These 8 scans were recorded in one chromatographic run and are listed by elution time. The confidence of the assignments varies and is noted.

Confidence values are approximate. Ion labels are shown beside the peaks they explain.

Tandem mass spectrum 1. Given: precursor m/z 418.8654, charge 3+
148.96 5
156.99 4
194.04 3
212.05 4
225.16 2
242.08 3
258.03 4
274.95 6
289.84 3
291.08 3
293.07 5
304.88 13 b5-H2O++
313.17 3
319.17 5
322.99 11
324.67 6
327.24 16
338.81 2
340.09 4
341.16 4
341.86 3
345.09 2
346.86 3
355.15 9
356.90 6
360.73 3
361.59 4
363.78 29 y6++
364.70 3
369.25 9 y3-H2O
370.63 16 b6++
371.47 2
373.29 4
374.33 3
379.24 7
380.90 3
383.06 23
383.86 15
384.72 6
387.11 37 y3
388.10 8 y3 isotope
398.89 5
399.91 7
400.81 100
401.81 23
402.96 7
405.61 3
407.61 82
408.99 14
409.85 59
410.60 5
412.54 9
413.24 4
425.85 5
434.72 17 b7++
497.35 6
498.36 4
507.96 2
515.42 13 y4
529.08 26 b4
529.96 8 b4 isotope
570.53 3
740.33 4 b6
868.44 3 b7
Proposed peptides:
- HYIDPNQPDR (65%)

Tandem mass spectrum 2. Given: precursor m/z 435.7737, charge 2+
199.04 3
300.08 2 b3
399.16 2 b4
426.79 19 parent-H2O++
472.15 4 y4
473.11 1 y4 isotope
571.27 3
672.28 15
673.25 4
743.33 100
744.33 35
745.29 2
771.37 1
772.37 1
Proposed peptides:
- IVSVSIPR (45%)

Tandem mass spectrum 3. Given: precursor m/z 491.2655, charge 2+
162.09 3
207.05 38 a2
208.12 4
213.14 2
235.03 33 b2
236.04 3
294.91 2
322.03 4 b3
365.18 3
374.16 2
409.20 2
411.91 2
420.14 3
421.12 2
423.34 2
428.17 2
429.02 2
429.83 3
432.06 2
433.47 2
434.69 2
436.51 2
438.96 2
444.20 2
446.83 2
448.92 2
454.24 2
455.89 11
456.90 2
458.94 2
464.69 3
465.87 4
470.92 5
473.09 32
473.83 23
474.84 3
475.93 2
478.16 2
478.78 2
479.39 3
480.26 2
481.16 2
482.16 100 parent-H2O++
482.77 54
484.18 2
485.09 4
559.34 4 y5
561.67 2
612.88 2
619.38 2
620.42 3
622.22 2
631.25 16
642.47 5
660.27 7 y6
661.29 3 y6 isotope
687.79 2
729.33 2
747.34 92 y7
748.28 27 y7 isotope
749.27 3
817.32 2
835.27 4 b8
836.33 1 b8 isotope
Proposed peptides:
- SFSTDALIK (65%)

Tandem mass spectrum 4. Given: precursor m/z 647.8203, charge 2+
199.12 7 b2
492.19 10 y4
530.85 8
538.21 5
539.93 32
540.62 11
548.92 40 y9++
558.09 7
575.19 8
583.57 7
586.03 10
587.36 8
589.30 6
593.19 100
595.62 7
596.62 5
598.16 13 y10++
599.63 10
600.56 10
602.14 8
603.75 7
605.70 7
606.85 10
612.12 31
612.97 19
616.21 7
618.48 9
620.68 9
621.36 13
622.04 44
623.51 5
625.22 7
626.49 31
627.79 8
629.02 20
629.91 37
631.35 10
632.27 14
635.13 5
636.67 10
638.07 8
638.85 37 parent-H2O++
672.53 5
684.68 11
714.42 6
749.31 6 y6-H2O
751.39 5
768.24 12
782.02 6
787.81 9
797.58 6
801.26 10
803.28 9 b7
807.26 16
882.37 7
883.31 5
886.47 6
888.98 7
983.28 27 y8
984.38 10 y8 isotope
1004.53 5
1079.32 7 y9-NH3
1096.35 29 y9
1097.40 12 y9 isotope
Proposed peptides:
- VVLTDC[Carbamidomethyl]DPFTK (85%)

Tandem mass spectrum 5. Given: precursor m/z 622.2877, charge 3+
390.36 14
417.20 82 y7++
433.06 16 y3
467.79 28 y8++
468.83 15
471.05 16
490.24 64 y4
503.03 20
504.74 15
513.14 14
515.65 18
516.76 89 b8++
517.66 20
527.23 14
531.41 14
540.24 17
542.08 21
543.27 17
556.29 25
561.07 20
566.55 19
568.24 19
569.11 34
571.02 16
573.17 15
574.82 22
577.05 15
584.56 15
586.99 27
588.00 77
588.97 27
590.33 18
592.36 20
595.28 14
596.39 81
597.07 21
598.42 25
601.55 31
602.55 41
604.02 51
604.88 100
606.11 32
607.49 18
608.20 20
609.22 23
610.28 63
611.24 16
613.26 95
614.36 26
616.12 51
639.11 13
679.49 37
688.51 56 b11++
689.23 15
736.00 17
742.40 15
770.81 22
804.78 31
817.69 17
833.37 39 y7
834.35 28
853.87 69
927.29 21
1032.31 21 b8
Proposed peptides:
- RYFDAYDTPFVGEER (80%)

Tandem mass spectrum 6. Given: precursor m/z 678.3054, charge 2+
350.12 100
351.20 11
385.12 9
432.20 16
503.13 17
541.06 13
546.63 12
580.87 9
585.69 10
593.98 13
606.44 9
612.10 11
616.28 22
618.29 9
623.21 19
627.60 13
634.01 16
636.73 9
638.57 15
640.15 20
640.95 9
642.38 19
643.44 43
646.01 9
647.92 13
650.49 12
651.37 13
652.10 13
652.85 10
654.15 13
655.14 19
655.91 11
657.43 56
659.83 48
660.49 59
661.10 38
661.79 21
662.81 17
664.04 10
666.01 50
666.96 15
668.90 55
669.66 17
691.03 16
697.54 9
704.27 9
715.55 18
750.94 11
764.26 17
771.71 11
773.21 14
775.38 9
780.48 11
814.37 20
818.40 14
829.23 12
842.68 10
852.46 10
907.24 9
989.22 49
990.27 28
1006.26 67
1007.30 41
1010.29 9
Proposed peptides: not identified

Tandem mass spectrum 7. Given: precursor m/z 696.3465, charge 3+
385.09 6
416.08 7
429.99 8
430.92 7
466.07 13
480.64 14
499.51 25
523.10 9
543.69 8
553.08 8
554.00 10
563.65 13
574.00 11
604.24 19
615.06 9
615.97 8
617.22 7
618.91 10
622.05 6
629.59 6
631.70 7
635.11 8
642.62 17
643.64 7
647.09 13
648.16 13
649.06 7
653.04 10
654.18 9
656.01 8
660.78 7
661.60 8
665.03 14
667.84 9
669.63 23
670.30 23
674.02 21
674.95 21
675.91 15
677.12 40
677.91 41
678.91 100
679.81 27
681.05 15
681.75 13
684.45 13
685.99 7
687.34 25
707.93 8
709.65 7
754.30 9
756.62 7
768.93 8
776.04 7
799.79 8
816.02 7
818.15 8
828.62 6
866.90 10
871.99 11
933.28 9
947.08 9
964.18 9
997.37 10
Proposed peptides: unidentified

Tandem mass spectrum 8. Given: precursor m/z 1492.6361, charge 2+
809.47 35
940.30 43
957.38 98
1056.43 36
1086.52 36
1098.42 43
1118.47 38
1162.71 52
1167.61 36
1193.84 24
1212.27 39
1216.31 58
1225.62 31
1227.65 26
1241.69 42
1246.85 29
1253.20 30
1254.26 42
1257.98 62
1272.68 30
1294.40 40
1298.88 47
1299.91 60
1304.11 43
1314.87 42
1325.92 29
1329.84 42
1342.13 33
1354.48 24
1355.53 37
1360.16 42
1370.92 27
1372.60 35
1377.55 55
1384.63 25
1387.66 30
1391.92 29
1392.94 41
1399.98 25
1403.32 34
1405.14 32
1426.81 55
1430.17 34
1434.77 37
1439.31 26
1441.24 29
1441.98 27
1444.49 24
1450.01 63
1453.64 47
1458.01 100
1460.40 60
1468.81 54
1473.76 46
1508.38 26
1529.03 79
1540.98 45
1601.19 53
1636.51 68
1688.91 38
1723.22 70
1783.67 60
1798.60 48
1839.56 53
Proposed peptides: unidentified

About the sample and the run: The sample derives from Pieris rapae rapae. Experimental condition: health: wild-caught adult male. Proteins were proteolysed with trypsin. For these measurements the instrument was Orbitrap Fusion Lumos and fragmentation was done by CID. Expect fragment mass errors of up to 0.5 m/z.